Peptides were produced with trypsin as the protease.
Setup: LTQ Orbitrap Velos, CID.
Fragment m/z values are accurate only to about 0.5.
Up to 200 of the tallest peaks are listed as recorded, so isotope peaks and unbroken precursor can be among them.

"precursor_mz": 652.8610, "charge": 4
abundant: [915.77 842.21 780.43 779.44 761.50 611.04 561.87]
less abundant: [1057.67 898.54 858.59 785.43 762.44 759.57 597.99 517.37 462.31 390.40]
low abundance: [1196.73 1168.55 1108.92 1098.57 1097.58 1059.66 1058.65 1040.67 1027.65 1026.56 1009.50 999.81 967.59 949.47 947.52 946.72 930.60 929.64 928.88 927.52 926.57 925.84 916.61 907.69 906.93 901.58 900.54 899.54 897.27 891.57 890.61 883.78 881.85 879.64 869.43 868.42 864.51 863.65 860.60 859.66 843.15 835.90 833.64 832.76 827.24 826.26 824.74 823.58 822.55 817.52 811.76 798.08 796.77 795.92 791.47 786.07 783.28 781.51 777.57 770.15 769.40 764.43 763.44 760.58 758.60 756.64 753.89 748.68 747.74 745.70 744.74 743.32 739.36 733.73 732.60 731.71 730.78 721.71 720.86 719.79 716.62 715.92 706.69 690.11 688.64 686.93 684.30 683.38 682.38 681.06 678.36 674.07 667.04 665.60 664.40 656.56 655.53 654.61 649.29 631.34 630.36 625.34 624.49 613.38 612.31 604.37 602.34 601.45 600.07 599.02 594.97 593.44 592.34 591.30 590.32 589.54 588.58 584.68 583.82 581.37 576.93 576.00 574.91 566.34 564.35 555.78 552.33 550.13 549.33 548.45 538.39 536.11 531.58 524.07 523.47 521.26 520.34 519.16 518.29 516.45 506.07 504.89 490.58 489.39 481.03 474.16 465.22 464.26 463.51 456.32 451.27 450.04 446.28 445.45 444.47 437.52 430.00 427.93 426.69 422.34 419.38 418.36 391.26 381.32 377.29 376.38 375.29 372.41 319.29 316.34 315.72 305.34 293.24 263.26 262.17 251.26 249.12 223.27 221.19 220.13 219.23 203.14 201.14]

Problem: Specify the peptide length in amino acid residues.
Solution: The peptide is 17 residues long.

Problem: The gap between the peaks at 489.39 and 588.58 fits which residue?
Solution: For a gap of 99.19, the match is valine (V), with residue mass 99.07.

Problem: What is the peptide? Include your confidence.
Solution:
#1 [iTRAQ8plex]-LAVQK[iTRAQ8plex]YEELFPAFSDSR: 0.99

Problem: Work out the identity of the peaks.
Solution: y2 at 262.17, a1 or y7²⁺ at 390.40, b1 at 418.36, b1 13C at 419.38, y4 at 464.26, y4 13C at 465.22, b2 at 489.39, b2 13C at 490.58, b5²⁺ at 574.91, b3 at 588.58, y5 at 611.04, y6 at 682.38, y7-H2O at 761.50, y7-H2O 13C at 762.44, y7 at 779.44, y7 13C at 780.43, b8²⁺ at 785.43, b9²⁺ at 842.21, b10²⁺ at 915.77, y8 at 926.57, y8 13C at 927.52

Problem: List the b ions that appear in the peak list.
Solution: b1, b2, b3, b5, b8, b9 and b10.

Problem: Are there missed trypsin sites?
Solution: 1, namely after K5.

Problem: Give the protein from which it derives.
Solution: Alpha-soluble NSF attachment protein (Napa, P54921, Rattus norvegicus), residues 223 to 239.

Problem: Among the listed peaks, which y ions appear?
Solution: y2, y4, y5, y6, y7 and y8.